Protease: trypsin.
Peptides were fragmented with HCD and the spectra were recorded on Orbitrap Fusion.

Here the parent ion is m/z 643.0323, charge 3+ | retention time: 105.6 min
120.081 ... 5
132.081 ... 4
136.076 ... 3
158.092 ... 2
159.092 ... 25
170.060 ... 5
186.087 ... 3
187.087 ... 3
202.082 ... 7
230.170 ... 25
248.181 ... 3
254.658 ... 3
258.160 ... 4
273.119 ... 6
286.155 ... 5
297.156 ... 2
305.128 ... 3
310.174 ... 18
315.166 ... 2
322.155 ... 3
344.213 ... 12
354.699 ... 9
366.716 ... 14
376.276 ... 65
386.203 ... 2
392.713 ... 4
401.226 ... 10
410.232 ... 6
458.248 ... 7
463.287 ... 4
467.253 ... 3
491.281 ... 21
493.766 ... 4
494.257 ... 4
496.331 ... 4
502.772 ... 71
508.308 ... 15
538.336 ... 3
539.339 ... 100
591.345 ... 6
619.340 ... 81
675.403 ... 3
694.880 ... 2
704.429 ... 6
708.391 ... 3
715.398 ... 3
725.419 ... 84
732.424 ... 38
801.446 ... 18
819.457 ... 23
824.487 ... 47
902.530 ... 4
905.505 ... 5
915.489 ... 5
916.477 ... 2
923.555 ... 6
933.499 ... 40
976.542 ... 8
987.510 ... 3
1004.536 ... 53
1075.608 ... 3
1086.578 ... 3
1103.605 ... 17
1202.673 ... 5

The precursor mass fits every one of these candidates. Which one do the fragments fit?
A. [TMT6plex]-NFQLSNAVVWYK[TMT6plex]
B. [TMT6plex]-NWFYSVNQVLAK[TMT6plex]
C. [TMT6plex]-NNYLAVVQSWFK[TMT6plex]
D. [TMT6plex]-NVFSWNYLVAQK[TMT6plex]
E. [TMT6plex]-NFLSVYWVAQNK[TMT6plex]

[TMT6plex]-NFQLSNAVVWYK[TMT6plex], candidate A.

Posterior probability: 0.99
Assignments:
ion	m/z
y(1)	376.276
y(2)	539.339
y(3)	725.419
y(4)	824.487
y(5)	923.555
b(1)	344.213
b(2)	491.281
b(3)	619.340
b(4)	732.424
b(5)	819.457
b(6)	933.499
b(7)	1004.536
b(8)	1103.605
b(9)	1202.673
y(3)-NH3	708.391
y(3)-NH3++	354.699
b(4)-NH3	715.398
b(5)-H2O	801.446
b(6)-H2O	915.489
b(6)-NH3	916.477
b(7)-NH3	987.510
b(8)-NH3	1086.578
a(2)	463.287
a(3)	591.345
a(4)	704.429
a(6)	905.505
a(7)	976.542
a(8)	1075.608
internal NA-CO	158.092
internal NA	186.087
internal SN	202.082
internal VW-CO	258.160
internal SNA	273.119
internal VW	286.155
internal LSN-H2O	297.156
internal LSN	315.166
internal LSNA	386.203
imm. F	120.081
imm. Y	136.076
imm. W	159.092
intact tag	230.170